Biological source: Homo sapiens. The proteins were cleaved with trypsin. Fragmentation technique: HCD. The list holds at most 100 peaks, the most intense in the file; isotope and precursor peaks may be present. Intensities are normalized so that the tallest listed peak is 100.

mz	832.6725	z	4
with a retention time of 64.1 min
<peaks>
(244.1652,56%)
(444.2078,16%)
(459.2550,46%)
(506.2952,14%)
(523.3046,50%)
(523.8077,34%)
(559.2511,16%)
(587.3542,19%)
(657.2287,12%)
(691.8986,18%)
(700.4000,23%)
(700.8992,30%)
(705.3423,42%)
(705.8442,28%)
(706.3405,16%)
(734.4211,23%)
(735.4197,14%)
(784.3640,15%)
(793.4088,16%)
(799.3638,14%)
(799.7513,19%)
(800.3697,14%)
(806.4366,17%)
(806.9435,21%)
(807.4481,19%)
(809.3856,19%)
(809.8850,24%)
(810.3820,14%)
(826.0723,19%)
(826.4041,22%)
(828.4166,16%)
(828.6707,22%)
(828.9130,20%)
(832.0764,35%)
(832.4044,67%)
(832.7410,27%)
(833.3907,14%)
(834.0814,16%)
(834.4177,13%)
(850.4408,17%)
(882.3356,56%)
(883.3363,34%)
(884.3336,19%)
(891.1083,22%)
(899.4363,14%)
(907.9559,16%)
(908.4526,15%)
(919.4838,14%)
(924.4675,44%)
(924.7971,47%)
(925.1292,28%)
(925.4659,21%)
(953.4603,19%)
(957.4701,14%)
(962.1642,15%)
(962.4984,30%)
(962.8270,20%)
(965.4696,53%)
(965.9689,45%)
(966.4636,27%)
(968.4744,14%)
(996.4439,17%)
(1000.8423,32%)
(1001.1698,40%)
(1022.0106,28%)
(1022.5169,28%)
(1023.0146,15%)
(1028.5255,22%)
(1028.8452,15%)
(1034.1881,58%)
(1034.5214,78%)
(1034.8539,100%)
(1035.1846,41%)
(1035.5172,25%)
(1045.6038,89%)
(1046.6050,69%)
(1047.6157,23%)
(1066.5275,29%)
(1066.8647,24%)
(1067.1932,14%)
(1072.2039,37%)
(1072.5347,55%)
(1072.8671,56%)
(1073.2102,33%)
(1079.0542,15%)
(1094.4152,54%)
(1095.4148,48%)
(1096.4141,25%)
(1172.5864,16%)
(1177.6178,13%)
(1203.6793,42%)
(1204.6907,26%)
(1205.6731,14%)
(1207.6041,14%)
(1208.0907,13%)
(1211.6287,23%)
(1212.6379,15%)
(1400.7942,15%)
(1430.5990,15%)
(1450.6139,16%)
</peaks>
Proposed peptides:
1) INTDITGAKEELLDDNNFISDKESGVHKPK, probability 99%
Chemical formula: C143H231N39O52; Calculated monoisotopic mass: 3326.6630 Da; Precursor mass error: -0.6 ppm; Share of listed intensity explained: 42%; Organism: Homo sapiens; Precursor neutral mass: 3326.661 Da; Order not shown by the fragments: T3-D4, T6-K9, N17-I19, S20-K28, P29-K30
Assigned peaks: 1034.8539 [y28^3+2i], 1034.5214 [y28^3+i], 1034.1881 [y28^3], 1072.8671 [y29^3+2i], 244.1652 [y2], 1072.5347 [y29^3+i], 965.4696 [y17^2], 924.7971 [y25^3+i], 965.9689 [y17^2+i], 924.4675 [y25^3], 1035.1846 [y28^3+3i], 1072.2039 [y29^3], 1073.2102 [y29^3+3i], 962.4984 [y26^3+i], 925.1292 [y25^3+2i], 1022.5169 [y18^2+i], 1022.0106 [y18^2], 966.4636 [y17^2+2i], 1211.6287 [y11], 734.4211 [y7-H2O], 828.6707 [precursor-NH3^4+i], 925.4659 [y25^3+3i], 962.8270 [y26^3+2i], 850.4408 [y15^2], 793.4088 [y14^2], 444.2078 [b4], 1172.5864 [b11], 828.4166 [precursor-NH3^4], 907.9559 [y16^2], 1028.8452 [b28^3], 908.4526 [y16^2+i], 1212.6379 [y11+i], 1023.0146 [y18^2+2i], 962.1642 [y26^3], 899.4363 [y16-NH3^2], 1207.6041 [y21^2], 735.4197 [y7-H2O+i]